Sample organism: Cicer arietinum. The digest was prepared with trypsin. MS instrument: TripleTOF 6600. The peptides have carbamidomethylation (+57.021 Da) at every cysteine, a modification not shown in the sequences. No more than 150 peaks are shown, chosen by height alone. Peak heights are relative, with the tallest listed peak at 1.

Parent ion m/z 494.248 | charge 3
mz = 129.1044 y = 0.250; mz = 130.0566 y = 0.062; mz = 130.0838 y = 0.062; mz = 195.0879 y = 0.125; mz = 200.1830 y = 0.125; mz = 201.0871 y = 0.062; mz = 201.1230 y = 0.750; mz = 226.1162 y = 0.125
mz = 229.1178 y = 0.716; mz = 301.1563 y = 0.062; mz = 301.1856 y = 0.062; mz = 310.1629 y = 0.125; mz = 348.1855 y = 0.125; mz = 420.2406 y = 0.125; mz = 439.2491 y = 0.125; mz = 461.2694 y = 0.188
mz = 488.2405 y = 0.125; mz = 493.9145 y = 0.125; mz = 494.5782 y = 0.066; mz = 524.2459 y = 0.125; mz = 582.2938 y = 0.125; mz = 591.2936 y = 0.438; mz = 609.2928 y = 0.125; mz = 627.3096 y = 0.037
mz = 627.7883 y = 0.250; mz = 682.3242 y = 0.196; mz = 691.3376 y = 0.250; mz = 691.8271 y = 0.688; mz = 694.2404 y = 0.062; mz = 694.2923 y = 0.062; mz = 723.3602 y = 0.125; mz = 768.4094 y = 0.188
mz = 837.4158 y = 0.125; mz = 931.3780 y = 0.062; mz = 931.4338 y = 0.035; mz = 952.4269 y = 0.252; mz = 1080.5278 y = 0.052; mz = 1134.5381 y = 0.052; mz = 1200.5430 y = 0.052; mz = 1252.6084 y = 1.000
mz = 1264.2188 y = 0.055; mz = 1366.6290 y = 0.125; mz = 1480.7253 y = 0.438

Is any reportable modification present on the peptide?
No, none.

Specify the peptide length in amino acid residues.
13 residues in total.

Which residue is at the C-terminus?
Lysine (K).

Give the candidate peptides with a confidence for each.
1. VEATKDNDFISNK, near certain

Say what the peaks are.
{"130.0838": "y(1)-NH3", "201.0871": "int(EA)", "201.1230": "a(2)", "229.1178": "b(2)", "301.1856": "int(ATK)", "348.1855": "y(3)", "461.2694": "y(4)", "488.2405": "precursor-H2O+++", "582.2938": "y(10)-H2O++", "591.2936": "y(10)++", "627.3096": "b(6)-NH3", "682.3242": "y(12)-H2O++", "691.3376": "y(12)++", "723.3602": "y(6)", "837.4158": "y(7)", "952.4269": "y(8)", "1080.5278": "y(9)", "1252.6084": "y(11)", "1480.7253": "precursor"}

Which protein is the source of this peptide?
Late embryogenesis abundant protein D-34-like isoform X1 (LOC101495601, A0A1S3DX03), residues 143 to 155.

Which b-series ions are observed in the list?
b2.

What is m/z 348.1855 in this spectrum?
You are looking at y(3) at m/z 348.1855, which corresponds to the last 3 residues (SNK), charge 1+.

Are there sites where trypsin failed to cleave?
It contains 1, located after K5.